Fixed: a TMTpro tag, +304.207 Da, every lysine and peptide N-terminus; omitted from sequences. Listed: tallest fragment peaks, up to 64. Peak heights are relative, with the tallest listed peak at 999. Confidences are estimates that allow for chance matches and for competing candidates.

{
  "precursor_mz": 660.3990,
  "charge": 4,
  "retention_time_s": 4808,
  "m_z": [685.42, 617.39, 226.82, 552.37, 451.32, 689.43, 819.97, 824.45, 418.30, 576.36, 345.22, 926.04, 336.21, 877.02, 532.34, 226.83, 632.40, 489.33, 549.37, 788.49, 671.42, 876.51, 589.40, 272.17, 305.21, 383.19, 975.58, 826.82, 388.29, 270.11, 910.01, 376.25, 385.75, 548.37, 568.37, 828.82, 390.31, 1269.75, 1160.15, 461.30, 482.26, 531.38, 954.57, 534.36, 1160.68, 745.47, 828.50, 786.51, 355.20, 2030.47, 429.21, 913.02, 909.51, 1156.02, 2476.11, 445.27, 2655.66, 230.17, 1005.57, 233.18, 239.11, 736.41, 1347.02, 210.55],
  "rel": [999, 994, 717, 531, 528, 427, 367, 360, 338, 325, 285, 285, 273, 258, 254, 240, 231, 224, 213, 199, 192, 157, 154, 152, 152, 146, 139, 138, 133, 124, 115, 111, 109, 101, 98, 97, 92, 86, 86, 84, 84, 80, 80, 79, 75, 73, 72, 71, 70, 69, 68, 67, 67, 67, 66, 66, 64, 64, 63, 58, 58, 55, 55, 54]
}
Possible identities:
* LSFGDLKPGDLVVHTK - very high
Mods: only the fixed ones
Calculated mass: 2637.5676 Da
Bond coverage: 9 of 15
Protein: Transcription-repair-coupling factor (mfd, Q6MGN1)
Protein positions: 508-523
Stretches of unproven order: S2-D5, L6-K7, P8-D10
Peak labels:
| m/z | ion |
|---|---|
| 239.11 | internal HT |
| 270.11 | internal PGD |
| 305.21 | whole tag |
| 336.21 | y3-H2O++ |
| 345.22 | y3++ |
| 383.19 | internal PGDL |
| 385.75 | y4-H2O++ |
| 390.31 | a1 |
| 418.30 | b1 |
| 451.32 | y1 |
| 482.26 | internal PGDLV |
| 534.36 | y2-H2O |
| 552.37 | y2 |
| 671.42 | y3-H2O |
| 685.42 | b7++ |
| 689.43 | y3 |
| 788.49 | y4 |
| 819.97 | b10++ |
| 824.45 | b5 |
| 876.51 | b11++ |
| 877.02 | b11++ M+1 |
| 926.04 | b12++ |
| 975.58 | b13++ |
| 1269.75 | y9 |

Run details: Sample source (organism): Bdellovibrio bacteriovorus HD100. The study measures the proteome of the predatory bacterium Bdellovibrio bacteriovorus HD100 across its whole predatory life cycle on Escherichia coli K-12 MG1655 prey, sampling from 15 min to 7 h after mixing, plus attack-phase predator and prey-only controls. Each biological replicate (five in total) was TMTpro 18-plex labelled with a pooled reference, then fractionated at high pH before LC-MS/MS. Conditions of this sample: strain: HD100 and K-12 MG1655; material: cell pellet; genotype: wild type; medium: Ca/HEPES buffer. The peptides come from proteins digested with trypsin. The experiment used Orbitrap Fusion Lumos as its mass spectrometer.